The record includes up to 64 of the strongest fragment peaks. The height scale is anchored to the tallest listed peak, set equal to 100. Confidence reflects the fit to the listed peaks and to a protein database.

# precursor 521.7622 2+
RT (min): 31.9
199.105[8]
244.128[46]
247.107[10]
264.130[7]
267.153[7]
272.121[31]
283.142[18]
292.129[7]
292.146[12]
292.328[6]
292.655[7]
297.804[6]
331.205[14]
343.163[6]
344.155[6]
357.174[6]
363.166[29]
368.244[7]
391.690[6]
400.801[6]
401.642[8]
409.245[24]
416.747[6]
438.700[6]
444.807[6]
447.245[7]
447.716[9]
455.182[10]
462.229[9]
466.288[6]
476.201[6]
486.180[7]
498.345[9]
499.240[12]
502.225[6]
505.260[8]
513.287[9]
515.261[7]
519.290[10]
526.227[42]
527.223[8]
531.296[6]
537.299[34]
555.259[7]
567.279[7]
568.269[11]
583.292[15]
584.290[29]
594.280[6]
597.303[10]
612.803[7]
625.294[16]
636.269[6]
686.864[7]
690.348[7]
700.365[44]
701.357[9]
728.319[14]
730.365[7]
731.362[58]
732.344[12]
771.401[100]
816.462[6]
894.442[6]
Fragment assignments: a2 at 244.128, b2 at 272.121, b3 at 343.163, int AYQ at 363.166, y3 at 409.245, y4-H2O at 519.290, int AYQY at 526.227, y4 at 537.299, y5 at 700.365, y6 at 771.401
Best hit: (+57.02)-DVAYQYVK (prob. 45%)
Measured neutral mass: 1041.510 Da

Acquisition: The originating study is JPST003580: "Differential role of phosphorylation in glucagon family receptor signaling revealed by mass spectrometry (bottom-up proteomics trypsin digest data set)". Sample origin: Homo sapiens. The sample: strain: FreeStyle 293-F; material: cells; treatment: vehicle (DMSO); time: 10 min. Digestion protease: trypsin.